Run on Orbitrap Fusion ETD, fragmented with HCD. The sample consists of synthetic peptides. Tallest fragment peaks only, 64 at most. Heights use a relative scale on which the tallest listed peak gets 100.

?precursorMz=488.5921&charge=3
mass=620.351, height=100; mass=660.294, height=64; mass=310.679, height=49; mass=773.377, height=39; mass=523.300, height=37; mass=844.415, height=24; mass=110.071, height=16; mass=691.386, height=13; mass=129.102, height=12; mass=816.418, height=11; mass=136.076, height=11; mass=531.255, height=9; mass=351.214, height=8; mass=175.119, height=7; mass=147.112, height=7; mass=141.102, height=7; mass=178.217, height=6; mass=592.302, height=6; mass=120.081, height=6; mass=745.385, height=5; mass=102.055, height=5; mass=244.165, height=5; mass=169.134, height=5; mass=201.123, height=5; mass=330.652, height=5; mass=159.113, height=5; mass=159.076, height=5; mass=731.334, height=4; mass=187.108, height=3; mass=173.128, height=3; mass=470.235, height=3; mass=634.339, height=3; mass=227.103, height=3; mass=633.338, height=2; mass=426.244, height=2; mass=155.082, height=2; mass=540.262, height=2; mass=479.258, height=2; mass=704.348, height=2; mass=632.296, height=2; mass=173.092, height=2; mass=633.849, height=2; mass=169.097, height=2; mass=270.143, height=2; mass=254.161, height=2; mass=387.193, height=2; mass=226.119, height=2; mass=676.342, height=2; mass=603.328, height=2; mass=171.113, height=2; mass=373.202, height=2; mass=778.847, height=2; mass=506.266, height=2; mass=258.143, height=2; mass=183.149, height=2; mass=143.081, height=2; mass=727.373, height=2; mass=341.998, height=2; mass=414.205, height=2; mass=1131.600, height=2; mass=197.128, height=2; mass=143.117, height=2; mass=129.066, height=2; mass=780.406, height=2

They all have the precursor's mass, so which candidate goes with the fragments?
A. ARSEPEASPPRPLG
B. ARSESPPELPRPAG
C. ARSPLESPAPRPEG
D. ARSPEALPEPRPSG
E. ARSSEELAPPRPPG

E
Ion matches (b and y): 0 for A, 1 for B, 1 for C, 0 for D and 13 for E.

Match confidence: 99%
Peak annotations: 102.055: imm(E), 141.102: internal AP-28, 155.082: y2-18, 169.097: internal AP, 173.092: y2, 254.161: internal PR, 270.143: y3, 310.679: y6^2, 330.652: b6^2, 351.214: internal PPR, 387.193: b7^2, 426.244: y4, 506.266: y5-17, 523.300: y5, 531.255: b5, 603.328: y6-17, 620.351: y6, 632.296: a6, 660.294: b6, 691.386: y7, 745.385: a7, 773.377: b7, 816.418: a8, 844.415: b8